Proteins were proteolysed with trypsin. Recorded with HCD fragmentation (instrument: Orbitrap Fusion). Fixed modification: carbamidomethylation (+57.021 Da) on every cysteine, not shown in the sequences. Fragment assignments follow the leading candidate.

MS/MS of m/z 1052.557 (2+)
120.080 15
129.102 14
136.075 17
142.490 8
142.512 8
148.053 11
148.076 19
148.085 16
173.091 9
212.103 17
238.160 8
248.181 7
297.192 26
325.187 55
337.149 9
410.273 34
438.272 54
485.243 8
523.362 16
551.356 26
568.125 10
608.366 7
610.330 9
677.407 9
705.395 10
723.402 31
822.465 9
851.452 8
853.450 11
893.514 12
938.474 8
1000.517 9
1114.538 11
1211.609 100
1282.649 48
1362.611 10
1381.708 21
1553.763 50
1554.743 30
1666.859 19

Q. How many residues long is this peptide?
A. It contains 21 residues.

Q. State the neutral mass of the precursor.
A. 2103.099 Da, found by subtracting 1.00728 from the m/z and multiplying the difference by 2.

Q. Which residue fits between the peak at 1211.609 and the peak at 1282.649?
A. The difference is 71.040, which corresponds to alanine (A), residue mass 71.037.

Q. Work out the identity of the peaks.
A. 120.080 is imm(F) | 212.103 is b3 | 238.160 is y2 | 297.192 is a4 | 325.187 is b4 | 410.273 is a5 | 438.272 is b5 | 523.362 is a6 | 551.356 is b6 | 705.395 is b8-H2O | 723.402 is b8 | 822.465 is b9 | 853.450 is y8 | 893.514 is b10 | 1000.517 is y9 | 1211.609 is y11 | 1282.649 is y12 | 1381.708 is y13 | 1553.763 is y15 | 1666.859 is b17

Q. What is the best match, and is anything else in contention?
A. PGGLLLGDVAPNFEANTTVGR(+6) 99%

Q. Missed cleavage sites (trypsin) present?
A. No missed cleavages.

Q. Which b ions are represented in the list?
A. b3, b4, b5, b6, b8, b9, b10 and b17.